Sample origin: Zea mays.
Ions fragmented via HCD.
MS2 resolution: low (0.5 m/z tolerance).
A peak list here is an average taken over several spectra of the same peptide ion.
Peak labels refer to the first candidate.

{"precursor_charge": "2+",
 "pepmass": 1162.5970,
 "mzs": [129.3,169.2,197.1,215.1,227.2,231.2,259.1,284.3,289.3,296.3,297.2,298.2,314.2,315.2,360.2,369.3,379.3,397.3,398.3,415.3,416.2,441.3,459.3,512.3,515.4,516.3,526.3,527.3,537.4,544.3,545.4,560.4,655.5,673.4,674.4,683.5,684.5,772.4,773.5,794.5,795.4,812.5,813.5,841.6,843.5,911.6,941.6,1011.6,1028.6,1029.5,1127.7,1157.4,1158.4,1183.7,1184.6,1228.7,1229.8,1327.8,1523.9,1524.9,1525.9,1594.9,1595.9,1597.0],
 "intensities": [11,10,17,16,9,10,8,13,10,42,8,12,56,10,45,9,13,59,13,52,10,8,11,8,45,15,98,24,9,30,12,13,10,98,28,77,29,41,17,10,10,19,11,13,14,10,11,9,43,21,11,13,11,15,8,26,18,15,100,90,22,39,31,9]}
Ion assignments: y3 +AAK (289.3), y5 +PE (515.4), y7 +PA (683.5), y8 +E (812.5), y9 +E (941.6), y10 +S (1028.6), y11 +V (1127.7), y12 +T (1228.7), y13 +V (1327.8), y15 +PV (1523.9), y16 +A (1594.9), y8-18 (794.5), y13-18^2 (655.5), y5 iso1 (516.3), y7 iso1 (684.5), y8 iso1 (813.5), y10 iso1 (1029.5), y12 iso1 (1229.8), y15 iso1 (1524.9), y16 iso1 (1595.9)
Interpretation: ATVTEEVAPVVTVSEEPAPEAAK
ID confidence: near certain, 99%
PTMs: none | Monoisotopic mass: 2323.1795 Da | Explained intensity: 40% | Cleavages seen: 11 of 22 | Stretches of unproven order: A1-V7, P9-V10, P17-A18, P19-E20, A21-K23